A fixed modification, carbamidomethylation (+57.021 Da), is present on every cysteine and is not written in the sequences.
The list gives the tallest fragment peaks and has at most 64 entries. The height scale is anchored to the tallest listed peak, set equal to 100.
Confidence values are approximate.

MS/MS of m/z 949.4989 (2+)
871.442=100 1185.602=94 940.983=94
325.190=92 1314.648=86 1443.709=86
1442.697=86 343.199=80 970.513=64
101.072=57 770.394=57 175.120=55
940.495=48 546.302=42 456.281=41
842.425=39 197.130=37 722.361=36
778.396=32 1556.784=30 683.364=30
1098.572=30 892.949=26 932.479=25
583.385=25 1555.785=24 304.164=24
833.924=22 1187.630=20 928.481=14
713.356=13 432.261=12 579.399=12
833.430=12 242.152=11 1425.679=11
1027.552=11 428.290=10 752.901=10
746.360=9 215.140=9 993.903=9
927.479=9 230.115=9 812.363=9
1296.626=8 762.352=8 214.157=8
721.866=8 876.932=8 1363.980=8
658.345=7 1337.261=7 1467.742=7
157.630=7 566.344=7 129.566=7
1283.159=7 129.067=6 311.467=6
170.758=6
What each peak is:
m/z 871.44: y7+
m/z 1185.60: y10+
m/z 940.98: prec-NH3++
m/z 325.19: b3-H2O+
m/z 1314.65: y11+
m/z 1443.71: y12+ iso1
m/z 1442.70: y12+
m/z 343.20: b3+
m/z 970.51: y8+
m/z 101.07: imm(Q)
m/z 770.39: y6+
m/z 175.12: y1+
m/z 940.50: prec-H2O++
m/z 546.30: y4+
m/z 456.28: b4+
m/z 842.43: y14++
m/z 197.13: b2-H2O+
m/z 778.40: y13++
m/z 1556.78: y13+ iso1
m/z 683.36: y5+
m/z 1098.57: y9+
m/z 892.95: y15++
m/z 1555.79: y13+
m/z 304.16: y2+
m/z 833.92: y14-NH3++
m/z 928.48: b8+
m/z 713.36: y12-NH3++
m/z 432.26: y3+
m/z 833.43: y14-H2O++
m/z 242.15: int(QI)
m/z 1425.68: y12-NH3+
m/z 1027.55: b9+
m/z 428.29: a4+
m/z 215.14: b2+
m/z 230.12: int(TQ)
m/z 1296.63: y11-H2O+
m/z 214.16: int(QI-CO)
m/z 721.87: y12++
Sequence: LTQIQESQVTSHNKER 0.99
Calculated monoisotopic mass: 1896.9654 Da; Precursor error: +9.4 ppm; Share of listed intensity explained: 86%; Bond coverage: 15 of 15; Protein match: RNA polymerase-associated protein RTF1 homolog (RTF1, Q92541)

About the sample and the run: The sample under study is from Homo sapiens. Cleavage enzyme: trypsin. Which fragmentation method? HCD.